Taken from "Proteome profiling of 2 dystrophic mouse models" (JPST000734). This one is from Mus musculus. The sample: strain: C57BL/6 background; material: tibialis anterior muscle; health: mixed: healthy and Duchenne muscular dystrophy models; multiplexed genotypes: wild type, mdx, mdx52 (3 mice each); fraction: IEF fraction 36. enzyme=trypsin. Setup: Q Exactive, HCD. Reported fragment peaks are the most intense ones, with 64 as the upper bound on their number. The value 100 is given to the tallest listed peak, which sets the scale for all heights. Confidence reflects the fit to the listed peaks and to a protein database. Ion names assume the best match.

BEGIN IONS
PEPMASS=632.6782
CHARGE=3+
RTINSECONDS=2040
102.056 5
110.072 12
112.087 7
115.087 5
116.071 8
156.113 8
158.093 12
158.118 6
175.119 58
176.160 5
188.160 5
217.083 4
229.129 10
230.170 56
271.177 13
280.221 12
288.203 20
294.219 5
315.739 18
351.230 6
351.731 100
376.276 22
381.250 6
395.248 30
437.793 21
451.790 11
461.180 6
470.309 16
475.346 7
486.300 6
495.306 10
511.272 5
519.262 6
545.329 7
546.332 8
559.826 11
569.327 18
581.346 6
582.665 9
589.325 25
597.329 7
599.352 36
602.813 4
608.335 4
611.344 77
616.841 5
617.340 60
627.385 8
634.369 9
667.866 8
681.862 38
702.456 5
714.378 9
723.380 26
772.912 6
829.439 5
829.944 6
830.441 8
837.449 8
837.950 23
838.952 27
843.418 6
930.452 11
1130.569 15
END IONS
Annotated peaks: imm E (102.056), imm R-NH3 (112.087), y1-NH3 (158.093), y1 (175.119), whole tag (230.170), y2-NH3 (271.177), y2 (288.203), b1 2+ (294.219), b2 2+ (351.731), b3 2+ (395.248), b4 2+ (451.790), y4-CH4SO (470.309), b5-H2O 2+ (486.300), b5 2+ (495.306), b6 2+ (559.826), y5-CH4SO (599.352), b7-H2O 2+ (608.335), prec-CH4SO 3+ (611.344), b7 2+ (617.340), b8 2+ (681.862), b2 (702.456), y6-CH4SO (714.378), y7-CH4SO (843.418), y8-CH4SO (930.452), y10-CH4SO (1130.569)
Shortlist:
* [+229.1629]-K[+229.1629]DSISEDEM[+15.9949]VLR (99%)
Molecular formula: C74[13C]8H140N18[15N]2O28S
Precursor mass error: +2.7 ppm
Intensity explained: 61%
Protein match: WD and tetratricopeptide repeats protein 1 (Wdtc1, Q80ZK9)
Location: 509-520
Measured neutral mass: 1895.013 Da
Residues whose order the peaks leave open: M9-V10